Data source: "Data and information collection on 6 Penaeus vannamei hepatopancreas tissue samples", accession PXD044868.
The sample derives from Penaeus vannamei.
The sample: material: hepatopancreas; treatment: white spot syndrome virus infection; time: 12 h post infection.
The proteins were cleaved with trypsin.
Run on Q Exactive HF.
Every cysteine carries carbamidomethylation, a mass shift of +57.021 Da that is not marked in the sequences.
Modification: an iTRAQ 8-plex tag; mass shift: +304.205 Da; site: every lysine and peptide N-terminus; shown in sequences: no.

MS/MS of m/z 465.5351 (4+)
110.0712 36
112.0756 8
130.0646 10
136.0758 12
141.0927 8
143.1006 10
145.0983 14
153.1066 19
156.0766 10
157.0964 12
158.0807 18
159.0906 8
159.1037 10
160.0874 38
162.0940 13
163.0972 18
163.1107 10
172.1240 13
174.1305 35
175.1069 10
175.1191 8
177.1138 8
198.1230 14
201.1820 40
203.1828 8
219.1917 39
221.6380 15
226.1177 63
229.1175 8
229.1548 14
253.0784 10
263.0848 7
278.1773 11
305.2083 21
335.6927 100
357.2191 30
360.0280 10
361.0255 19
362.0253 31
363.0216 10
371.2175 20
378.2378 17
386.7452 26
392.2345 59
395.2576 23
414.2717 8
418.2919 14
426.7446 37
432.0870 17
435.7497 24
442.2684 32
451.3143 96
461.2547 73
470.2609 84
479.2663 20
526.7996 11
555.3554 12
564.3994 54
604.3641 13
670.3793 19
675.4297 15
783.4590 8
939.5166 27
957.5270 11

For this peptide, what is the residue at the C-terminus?
Lysine, K.

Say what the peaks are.
110.0712	imm H
198.1230	internal-PQ-CO
221.6380	b1++
226.1177	internal-PQ
229.1175	internal-ID
278.1773	b2++
305.2083	intact tag
335.6927	b3++
386.7452	y4-NH3++
392.2345	b4++
395.2576	y4++
414.2717	a1+
426.7446	b5-H2O++
435.7497	b5++
442.2684	b1+
451.3143	y1+
470.2609	b6-H2O++
479.2663	b6++
526.7996	b7-H2O++
555.3554	b2+
564.3994	y2+
670.3793	b3+
675.4297	y3-NH3+
783.4590	b4+
939.5166	b6-H2O+
957.5270	b6+

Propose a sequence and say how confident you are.
HIDLSSIPQLK
Est. probability: 0.99

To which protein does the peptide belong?
TATA-binding protein interacting (TIP20) domain-containing protein (C7M84_018283, A0A423SHU4), residues 725 to 735.

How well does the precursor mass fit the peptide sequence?
Against the calculated m/z of 465.5357, the error is -1.3 ppm.

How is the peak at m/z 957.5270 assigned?
What appears at m/z 957.5270 is b6+, namely the first 6 residues (HIDLSS), charge 1+.

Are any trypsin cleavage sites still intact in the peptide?
Missed sites: 0.